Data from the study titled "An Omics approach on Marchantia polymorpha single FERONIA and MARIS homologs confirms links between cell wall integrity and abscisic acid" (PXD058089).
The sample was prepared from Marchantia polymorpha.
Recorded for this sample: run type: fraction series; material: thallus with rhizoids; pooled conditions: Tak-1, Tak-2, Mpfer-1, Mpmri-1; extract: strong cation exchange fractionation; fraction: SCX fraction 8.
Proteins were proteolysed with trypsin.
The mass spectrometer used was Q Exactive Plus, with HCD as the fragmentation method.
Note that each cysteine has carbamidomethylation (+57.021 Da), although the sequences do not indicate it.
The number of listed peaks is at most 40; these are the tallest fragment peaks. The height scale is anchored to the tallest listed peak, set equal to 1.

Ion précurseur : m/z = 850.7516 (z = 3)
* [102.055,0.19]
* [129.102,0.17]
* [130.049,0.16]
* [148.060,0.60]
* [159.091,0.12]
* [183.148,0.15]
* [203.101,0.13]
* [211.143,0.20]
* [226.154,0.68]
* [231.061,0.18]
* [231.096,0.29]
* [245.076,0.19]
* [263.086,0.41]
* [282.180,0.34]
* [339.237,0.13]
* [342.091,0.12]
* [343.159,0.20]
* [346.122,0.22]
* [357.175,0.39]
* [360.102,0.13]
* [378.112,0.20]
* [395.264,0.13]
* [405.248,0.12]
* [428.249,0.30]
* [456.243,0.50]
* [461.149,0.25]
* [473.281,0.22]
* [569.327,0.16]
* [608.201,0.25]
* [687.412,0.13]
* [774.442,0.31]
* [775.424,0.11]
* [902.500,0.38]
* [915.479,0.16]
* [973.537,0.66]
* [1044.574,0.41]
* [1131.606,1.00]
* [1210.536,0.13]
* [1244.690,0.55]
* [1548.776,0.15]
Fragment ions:
148.06  y1
263.09  y2
378.11  y3
608.20  y5
211.14  b2
339.24  b3
1548.78  b14
915.48  b17^2
130.05  y1-18
245.08  y2-18
360.10  y3-18
183.15  a2
282.18  internal-PLA
346.12  internal-TED
395.26  internal-PLAI
405.25  internal-PPPI
461.15  internal-TEDD
102.06  imm. E
159.09  imm. W
ID: LPKPPPIWGFDNGEPLAITEDDE
ID confidence: probable
Alternatives: none
Modifications: none
Precursor error: +0.2 ppm
Share of listed intensity explained: 37%
Bond coverage: 8 of 22
Protein: 50S ribosomal protein 6, chloroplastic (Mp_4g21280, A0AAF6BC92)
Position in protein: 73-95
Order taken from the database: L1-P2, P4-E14, P15-A17, T19-E20